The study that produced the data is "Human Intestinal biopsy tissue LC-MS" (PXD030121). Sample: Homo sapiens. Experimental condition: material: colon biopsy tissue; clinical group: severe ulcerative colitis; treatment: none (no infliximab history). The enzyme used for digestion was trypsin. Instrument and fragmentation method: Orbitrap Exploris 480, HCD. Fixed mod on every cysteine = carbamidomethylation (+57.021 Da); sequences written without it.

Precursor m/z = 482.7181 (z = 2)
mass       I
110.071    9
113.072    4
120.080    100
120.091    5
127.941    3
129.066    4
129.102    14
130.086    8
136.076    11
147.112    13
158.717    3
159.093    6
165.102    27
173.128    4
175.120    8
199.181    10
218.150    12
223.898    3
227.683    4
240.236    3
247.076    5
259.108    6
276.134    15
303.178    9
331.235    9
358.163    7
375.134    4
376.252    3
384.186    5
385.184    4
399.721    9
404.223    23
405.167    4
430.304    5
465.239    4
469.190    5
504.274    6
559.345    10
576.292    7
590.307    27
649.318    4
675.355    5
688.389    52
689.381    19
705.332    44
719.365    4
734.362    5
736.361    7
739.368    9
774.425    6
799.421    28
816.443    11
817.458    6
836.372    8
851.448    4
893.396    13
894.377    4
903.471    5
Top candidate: AGMDWTGAR [0.99]
PTMs: none | Formula: C40H61N13O13S | Mass error: -1.7 ppm | Share of listed intensity explained: 22% | Backbone bonds with an ion: 7 of 8 | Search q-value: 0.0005 | Protein: Resistin (RETN, Q9HD89) | Organism: Homo sapiens | Observed mass: 963.422 Da | Termini: one end was not made by the enzyme
Assigned peaks: 705.33 y6, 590.31 y5, 404.22 y4, 893.40 y8, 303.18 y3, 836.37 y7, 175.12 y1, 159.09 imm(W), 129.07 b2, 375.13 b4